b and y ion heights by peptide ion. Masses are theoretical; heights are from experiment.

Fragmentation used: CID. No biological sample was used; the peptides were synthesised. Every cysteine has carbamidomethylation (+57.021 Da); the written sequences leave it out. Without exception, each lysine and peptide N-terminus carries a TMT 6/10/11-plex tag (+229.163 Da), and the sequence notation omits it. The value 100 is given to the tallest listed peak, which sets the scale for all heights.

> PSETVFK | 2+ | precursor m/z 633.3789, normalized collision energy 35
327.223 1 b1
376.276 59 y1
414.255 15 b2
470.271 2 y6^2+
523.344 76 y2
543.298 88 b3
622.413 32 y3
644.345 33 b4
723.460 100 y4
743.414 50 b5
852.503 21 y5
890.482 36 b6
939.535 22 y6

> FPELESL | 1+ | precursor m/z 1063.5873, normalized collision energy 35
377.239 23 b1
461.261 1 y4
474.291 1 b2
603.334 32 b3
687.356 35 y6
716.418 25 b4
845.461 100 b5
932.493 53 b6

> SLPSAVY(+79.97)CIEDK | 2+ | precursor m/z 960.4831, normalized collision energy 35
317.202 16 b1
376.276 100 y1
430.286 42 b2
491.303 14 y2
527.339 2 b3
614.371 10 b4
618.283 2 y7^2+
620.345 11 y3
685.408 15 b5
697.317 2 y9^2+
733.429 7 y4
745.844 7 y10^2+
784.477 14 b6
802.386 12 y11^2+
893.460 18 y5
1027.506 7 b7
1136.490 17 y6
1187.537 4 b8
1235.558 13 y7
1300.621 5 b9
1306.595 14 y8
1393.627 17 y9
1429.664 13 b10
1490.680 65 y10
1544.691 41 b11
1603.764 6 y11

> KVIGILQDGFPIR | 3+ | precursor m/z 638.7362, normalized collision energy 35
294.218 10 b1^2+
343.752 18 b2^2+
385.256 8 y3
400.294 25 b3^2+
428.805 36 b4^2+
485.347 44 b5^2+
532.324 3 y4
541.889 35 b6^2+
587.428 3 b1
589.346 93 y5
605.918 15 b7^2+
614.856 2 y11^2+
663.431 100 b8^2+
664.390 49 y12^2+
686.497 4 b2
691.942 29 b9^2+
704.373 12 y6
765.476 30 b10^2+
799.581 3 b3
832.431 15 y7
856.602 5 b4
870.545 5 b12^2+
945.515 11 y8
969.686 6 b5
1058.599 2 y9
1082.770 2 b6
1115.621 12 y10
1228.705 4 y11
1327.773 2 y12

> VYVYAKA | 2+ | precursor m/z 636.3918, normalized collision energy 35
329.239 43 b1
341.210 1 y4^2+
447.313 16 y2
472.276 5 y6^2+
492.302 48 b2
518.350 24 y3
591.370 89 b3
681.413 60 y4
754.434 21 b4
780.482 39 y5
825.471 15 b5
943.545 100 y6

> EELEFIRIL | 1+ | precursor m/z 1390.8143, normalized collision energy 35
401.287 1 y3
488.255 13 b2
514.371 2 y4
601.339 14 b3
661.440 35 y5
730.382 52 b4
790.482 8 y6
877.450 65 b5
903.566 66 y7
990.535 50 b6
1032.609 86 y8
1146.636 100 b7
1259.720 34 b8

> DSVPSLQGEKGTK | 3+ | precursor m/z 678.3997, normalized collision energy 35
345.197 12 b1
376.276 5 y1
432.229 18 b2
446.305 15 y4^2+
477.323 2 y2
510.826 3 y5^2+
531.298 28 b3
534.345 11 y3
539.337 9 y6^2+
603.366 6 y7^2+
628.350 2 b4
659.908 4 y8^2+
703.424 4 y9^2+
715.382 5 b5
750.427 12 b10^2+
751.951 100 y10^2+
778.938 4 b11^2+
801.485 10 y11^2+
828.466 5 b6
829.462 6 b12^2+
845.001 29 y12^2+
891.603 4 y4
956.525 5 b7
1013.547 2 b8
1077.667 6 y6
1142.589 5 b9
1205.725 1 y7
1502.894 2 y10

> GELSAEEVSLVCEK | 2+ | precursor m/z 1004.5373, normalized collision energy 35
287.192 2 b1
376.276 25 y1
416.234 36 b2
505.318 14 y2
529.318 26 b3
616.350 36 b4
665.349 83 y3
687.387 26 b5
764.417 55 y4
816.430 59 b6
877.501 29 y5
945.473 90 b7
964.534 100 y6
1044.541 69 b8
1063.602 48 y7
1131.573 32 b9
1192.645 41 y8
1244.657 20 b10
1321.687 27 y9
1343.726 45 b11
1392.724 24 y10
1479.756 31 y11
1503.756 6 b12
1592.840 17 y12
1632.799 15 b13
1721.883 3 y13

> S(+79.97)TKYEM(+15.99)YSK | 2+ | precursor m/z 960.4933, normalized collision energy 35
376.276 10 y1
397.169 3 b1
463.308 3 y2
574.294 2 b5^2+
626.371 3 y3
647.811 2 b6^2+
711.889 4 y7^2+
729.343 2 b7^2+
762.413 19 y8^2+
772.859 50 b8^2+
773.406 13 y4
855.474 4 b3
902.449 100 y5
1018.537 3 b4
1065.512 8 y6
1147.580 7 b5
1294.615 1 b6
1422.770 2 y7
1457.679 2 b7
1523.818 5 y8

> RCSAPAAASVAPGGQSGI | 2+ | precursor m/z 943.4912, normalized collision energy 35
386.271 3 b1
461.235 1 y5
518.257 2 y6
551.287 5 b9^2+
600.821 4 b10^2+
615.310 75 y7
633.334 4 b3
636.340 11 b11^2+
684.866 3 b12^2+
686.347 38 y8
704.371 19 b4
713.377 2 b13^2+
741.888 4 b14^2+
785.415 4 y9
805.917 25 b15^2+
849.433 15 b16^2+
872.447 10 y10
877.944 8 b17^2+
1014.521 15 y12
1101.567 6 b9
1182.611 12 y14
1200.636 41 b10
1253.648 3 y15
1271.673 100 b11
1425.747 2 b13
1482.768 2 b14

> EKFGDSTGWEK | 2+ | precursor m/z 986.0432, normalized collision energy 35
359.213 3 b1
376.276 18 y1
505.318 8 y2
518.297 4 b5^2+
526.267 1 y7^2+
691.398 4 y3
716.471 14 b2
733.888 1 b9^2+
748.419 9 y4
798.409 9 b10^2+
806.940 19 y10^2+
849.467 6 y5
863.539 9 b3
920.561 6 b4
936.499 99 y6
1035.588 100 b5
1051.526 4 y7
1108.547 12 y8
1122.620 5 b6
1223.667 3 b7
1255.616 15 y9
1280.689 6 b8
1466.768 5 b9
1595.811 28 b10
1612.874 8 y10